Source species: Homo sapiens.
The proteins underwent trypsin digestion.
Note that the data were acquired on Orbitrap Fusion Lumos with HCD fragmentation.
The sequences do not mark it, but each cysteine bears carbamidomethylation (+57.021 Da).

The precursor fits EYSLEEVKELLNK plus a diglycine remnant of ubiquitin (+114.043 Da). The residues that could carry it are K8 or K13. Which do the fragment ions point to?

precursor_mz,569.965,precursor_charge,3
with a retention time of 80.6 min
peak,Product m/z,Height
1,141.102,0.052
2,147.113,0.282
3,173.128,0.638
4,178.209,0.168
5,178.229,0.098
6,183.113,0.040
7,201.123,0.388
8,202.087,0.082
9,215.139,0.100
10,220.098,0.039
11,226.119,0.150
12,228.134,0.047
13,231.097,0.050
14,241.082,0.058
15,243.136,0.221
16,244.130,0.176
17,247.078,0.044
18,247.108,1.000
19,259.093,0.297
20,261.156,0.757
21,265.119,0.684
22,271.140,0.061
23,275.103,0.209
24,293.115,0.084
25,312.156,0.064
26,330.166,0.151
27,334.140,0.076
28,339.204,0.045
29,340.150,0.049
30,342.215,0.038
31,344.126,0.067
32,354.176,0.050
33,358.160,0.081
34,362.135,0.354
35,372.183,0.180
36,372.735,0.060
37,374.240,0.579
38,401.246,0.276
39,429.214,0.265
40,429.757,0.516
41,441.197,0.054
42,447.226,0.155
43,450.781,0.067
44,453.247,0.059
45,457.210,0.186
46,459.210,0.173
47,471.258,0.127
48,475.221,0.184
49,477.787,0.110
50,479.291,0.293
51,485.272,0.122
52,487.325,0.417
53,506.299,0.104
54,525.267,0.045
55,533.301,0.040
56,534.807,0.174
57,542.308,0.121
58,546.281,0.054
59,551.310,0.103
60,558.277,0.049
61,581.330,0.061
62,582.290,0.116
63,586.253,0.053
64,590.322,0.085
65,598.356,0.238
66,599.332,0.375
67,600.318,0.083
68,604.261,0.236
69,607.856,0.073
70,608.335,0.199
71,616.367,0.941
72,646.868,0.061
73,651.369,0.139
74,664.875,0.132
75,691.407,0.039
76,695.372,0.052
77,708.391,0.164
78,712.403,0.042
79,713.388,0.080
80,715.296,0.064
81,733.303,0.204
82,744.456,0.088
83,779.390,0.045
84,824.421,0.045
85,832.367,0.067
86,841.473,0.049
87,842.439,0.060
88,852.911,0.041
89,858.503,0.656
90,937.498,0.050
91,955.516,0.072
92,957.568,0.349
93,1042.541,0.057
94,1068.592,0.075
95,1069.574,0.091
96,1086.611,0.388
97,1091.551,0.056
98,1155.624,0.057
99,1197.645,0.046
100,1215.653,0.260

Site: K8. Peptide: EYSLEEVK(+114.04)ELLNK. A modification at K8 accounts for y3 at 374.240, y4 at 487.325 and y5 at 616.367, whereas one at K13 does not.

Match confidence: 99%
Assigned peaks: y1 (147.113), internal SL-CO (173.128), internal SL-H2O (183.113), internal SL (201.123), internal LE-CO (215.139), internal LN (228.134), internal EE-CO (231.097), internal EE-H2O (241.082), internal LE (243.136), y2-NH3 (244.130), internal EE (259.093), y2 (261.156), a2 (265.119), b2-H2O (275.103), b2 (293.115), internal SLE-H2O (312.156), internal SLE (330.166), internal EEV-H2O (340.150), internal VK(+114.04) (342.215), internal EEV (358.160), b3-H2O (362.135), y3 (374.240), y6^2 (429.757), internal EVK(+114.04)-H2O (453.247), internal SLEE (459.210), internal EVK(+114.04) (471.258), b4-H2O (475.221), y7^2 (479.291), internal K(+114.04)EL (485.272), y4 (487.325), y8-H2O^2 (534.807), y5-H2O (598.356), b5-H2O (604.261), y9^2 (608.335), y5 (616.367), y10^2 (664.875), y11^2 (708.391), b6-H2O (733.303), b7-H2O (832.367), y6-NH3 (841.473), y6 (858.503), y7 (957.568), y8 (1086.611), y9-H2O (1197.645), y9 (1215.653)